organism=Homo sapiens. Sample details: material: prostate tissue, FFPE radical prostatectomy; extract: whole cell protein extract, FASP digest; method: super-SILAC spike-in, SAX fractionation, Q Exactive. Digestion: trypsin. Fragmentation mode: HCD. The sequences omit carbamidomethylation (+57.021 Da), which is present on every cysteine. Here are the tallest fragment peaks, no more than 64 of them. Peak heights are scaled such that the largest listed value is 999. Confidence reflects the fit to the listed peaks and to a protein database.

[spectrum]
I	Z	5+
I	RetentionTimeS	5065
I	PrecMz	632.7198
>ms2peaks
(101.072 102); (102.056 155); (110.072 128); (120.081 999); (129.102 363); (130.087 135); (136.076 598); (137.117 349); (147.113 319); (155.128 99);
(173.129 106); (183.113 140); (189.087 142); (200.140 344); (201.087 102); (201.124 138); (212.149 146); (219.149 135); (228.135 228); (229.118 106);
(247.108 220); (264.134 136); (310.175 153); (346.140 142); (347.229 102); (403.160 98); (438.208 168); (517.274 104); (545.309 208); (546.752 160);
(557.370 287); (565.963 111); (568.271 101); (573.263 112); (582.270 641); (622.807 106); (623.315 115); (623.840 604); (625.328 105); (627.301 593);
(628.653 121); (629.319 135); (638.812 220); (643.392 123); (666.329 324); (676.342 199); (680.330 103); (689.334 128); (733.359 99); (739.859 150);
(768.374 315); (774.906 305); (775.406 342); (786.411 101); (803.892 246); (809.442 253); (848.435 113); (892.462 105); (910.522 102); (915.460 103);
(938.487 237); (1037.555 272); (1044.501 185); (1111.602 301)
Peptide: FDKRSEAEEAITSFN[+0.9840]GHKPPGSSEPITVK
Confidence: 90%
Close rivals: none
PTMs: deamidation on N15
Chemical formula: C138H215N37O48
Calculated mass: 3158.5520 Da
Precursor mass error: +3.3 ppm
Explained intensity: 40%
Source protein: ELAV-like protein 1 (ELAVL1, Q15717)
Protein positions: 154-182
Residues the ladder does not order: F1-E9, N15-K18, P19-E24, P25-I26, T27-V28
Fragment matches: 102.056 [E immonium], 110.072 [H immonium], 120.081 [F immonium], 129.102 [y1-H2O], 130.087 [y1-NH3], 147.113 [y1], 347.229 [y3], 438.208 [int(N[+0.9840]GHK)], 546.752 [b9²⁺], 557.370 [y5], 565.963 [y16³⁺], 573.263 [b10-H2O²⁺], 582.270 [b10²⁺], 628.653 [y18³⁺], 629.319 [precursor-NH3⁵⁺], 638.812 [b11²⁺], 680.330 [b12-H2O²⁺], 689.334 [b12²⁺], 774.906 [y15²⁺], 775.406 [y15²⁺ isotope], 848.435 [y16²⁺], 1111.602 [y11]